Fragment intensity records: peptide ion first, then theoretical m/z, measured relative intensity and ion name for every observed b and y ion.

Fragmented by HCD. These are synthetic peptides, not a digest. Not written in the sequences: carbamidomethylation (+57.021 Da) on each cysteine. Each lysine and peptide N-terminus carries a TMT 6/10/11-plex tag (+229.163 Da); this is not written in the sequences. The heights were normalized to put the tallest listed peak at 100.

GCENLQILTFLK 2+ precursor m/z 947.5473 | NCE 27
287.192 9 b1
376.276 100 y1
447.222 11 b2
489.360 48 y2
576.265 32 b3
636.428 38 y3
690.308 19 b4
737.476 47 y4
803.392 35 b5
850.560 54 y5
931.451 45 b6
963.644 29 y6
1044.535 39 b7
1091.703 23 y7
1157.619 25 b8
1204.787 7 y8
1258.666 18 b9
1318.830 12 y9
1405.735 10 b10
1518.819 14 b11

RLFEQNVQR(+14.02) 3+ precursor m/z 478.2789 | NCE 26
189.135 97 y1
193.639 16 b1(2+)
317.193 23 y2
388.237 97 b4(2+)
416.262 28 y3
452.266 40 b5(2+)
509.288 72 b6(2+)
530.305 61 y4
558.822 62 b7(2+)
622.851 100 b8(2+)
658.363 45 y5

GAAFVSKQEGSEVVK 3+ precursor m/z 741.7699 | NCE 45
120.081 26 Imm-F
287.192 36 b1
358.229 55 b2
376.276 100 y1
429.266 72 b3
475.344 33 y2
560.350 11 b7(2+)
574.413 13 y3
576.334 82 b4
624.379 10 b8(2+)
675.403 46 b5
688.901 6 b9(2+)
760.927 7 b11(2+)
762.435 20 b6
790.487 6 y5
825.449 16 b12(2+)
847.509 17 y6
874.983 4 b13(2+)
976.551 12 y7
1104.610 9 y8

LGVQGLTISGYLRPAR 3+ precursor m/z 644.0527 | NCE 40
175.119 59 y1
246.156 5 y2
343.209 46 y3
343.254 49 b1
400.276 42 b2
416.743 5 y7(2+)
460.259 9 y8(2+)
499.344 60 b3
516.801 10 y9(2+)
567.325 8 y10(2+)
612.394 4 y5
623.867 5 y11(2+)
627.403 38 b4
652.378 12 y12(2+)
684.424 100 b5
716.407 10 y13(2+)
765.941 5 y14(2+)
775.457 15 y6
794.452 32 y15(2+)
797.508 29 b6
832.479 10 y7
843.001 4 b14(2+)
878.520 18 b15(2+)
898.556 26 b7
919.511 23 y8
1133.643 10 y10
1155.693 4 b10
1303.748 4 y12
1431.807 4 y13

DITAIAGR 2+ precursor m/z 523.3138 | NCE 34
175.119 45 y1
232.140 7 y2
303.178 7 y3
345.197 65 b1
416.262 7 y4
458.281 20 b2
487.299 12 y5
559.329 24 b3
588.346 30 y6
630.366 100 b4
701.430 69 y7
743.450 84 b5
814.487 43 b6
871.509 27 b7

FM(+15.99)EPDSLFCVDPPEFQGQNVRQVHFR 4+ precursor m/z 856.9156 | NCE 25
581.301 1 y14(3+)
613.652 36 y15(3+)
651.994 2 y16(3+)
653.317 7 b3
738.360 2 y18(3+)
758.400 2 y12(2+)
787.383 2 y19(3+)
865.396 4 b5
871.448 10 y14(2+)
919.974 100 y15(2+)
952.428 11 b6
977.488 35 y16(2+)
1027.022 13 y17(2+)
1065.512 25 b7
1107.037 15 y18(2+)
1180.571 6 y19(2+)
1212.581 14 b8
1372.611 2 b9
1586.707 4 b11

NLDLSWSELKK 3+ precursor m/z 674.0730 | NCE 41
344.213 46 b1
367.270 3 y2(2+)
376.276 56 y1
423.812 25 y3(2+)
457.297 14 b2
488.334 7 y4(2+)
531.850 14 y5(2+)
572.324 100 b3
624.889 11 y6(2+)
685.408 27 b4
724.948 23 y8(2+)
733.534 15 y2
772.440 33 b5
782.461 11 y9(2+)
822.972 4 b10(2+)
839.003 9 y10(2+)
846.618 11 y3
958.520 6 b6
975.660 11 y4
1045.552 3 b7
1062.692 14 y5
1174.594 13 b8
1248.772 7 y6
1287.678 7 b9
1335.804 10 y7
1563.915 3 y9

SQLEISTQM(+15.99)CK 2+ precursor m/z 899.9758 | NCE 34
317.202 31 b1
376.276 52 y1
445.261 55 b2
536.306 28 y2
558.345 38 b3
683.342 7 y3
687.387 100 b4
800.472 55 b5
811.400 3 y4
887.504 21 b6
912.448 7 y5
988.551 10 b7
999.480 17 y6
1112.564 10 y7
1116.610 14 b8
1241.607 3 y8